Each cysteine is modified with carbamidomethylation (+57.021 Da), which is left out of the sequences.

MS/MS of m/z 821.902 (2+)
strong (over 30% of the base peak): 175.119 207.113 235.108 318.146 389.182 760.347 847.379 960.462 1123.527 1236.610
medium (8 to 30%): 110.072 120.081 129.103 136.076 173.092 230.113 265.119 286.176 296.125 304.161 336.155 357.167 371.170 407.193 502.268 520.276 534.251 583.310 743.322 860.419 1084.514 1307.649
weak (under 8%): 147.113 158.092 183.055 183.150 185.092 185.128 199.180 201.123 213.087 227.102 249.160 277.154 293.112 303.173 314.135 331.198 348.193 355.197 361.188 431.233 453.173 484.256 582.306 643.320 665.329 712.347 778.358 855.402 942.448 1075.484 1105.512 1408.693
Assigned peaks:
y1 +R 175.119
y2 +E 304.161
y4 +TE 534.251
y6 +PE 760.347
y7 +S 847.379
y8 +L 960.462
y9 +Y 1123.527
y10 +L 1236.610
y11 +A 1307.649
y12 +T 1408.693
b2 +SF 235.108
b3 +T 336.155
b4 +A 407.193
b5 +L 520.276
y1-NH3 158.092
y6-NH3 743.322
y8-H2O 942.448
y9-H2O 1105.512
b3-H2O 318.146
b4-H2O 389.182
b5-H2O 502.268
b6-H2O 665.329
a2 207.113
TA internal 173.092
SP internal 185.092
AL internal 185.128
LS internal 201.123
PE internal 227.102
LY-CO internal 249.160
LY internal 277.154
TAL internal 286.176
SPE-H2O internal 296.125
SPE internal 314.135
ALY internal 348.193
immonium F 120.081
immonium Y 136.076
Proposed peptides: {"SFTALYLSPETEER": "99%"}
PTMs: none
Calculated mass: 1641.7886 Da
Backbone bonds with an ion: 10 of 13
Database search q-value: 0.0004
Precursor neutral mass: 1641.789 Da

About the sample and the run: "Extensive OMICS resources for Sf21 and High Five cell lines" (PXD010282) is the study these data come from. Species listed for the study: Spodoptera frugiperda and Trichoplusia ni. Protease: trypsin. Peaks come from MaxQuant's processed lists, in which most multiply charged fragments are given as 1+.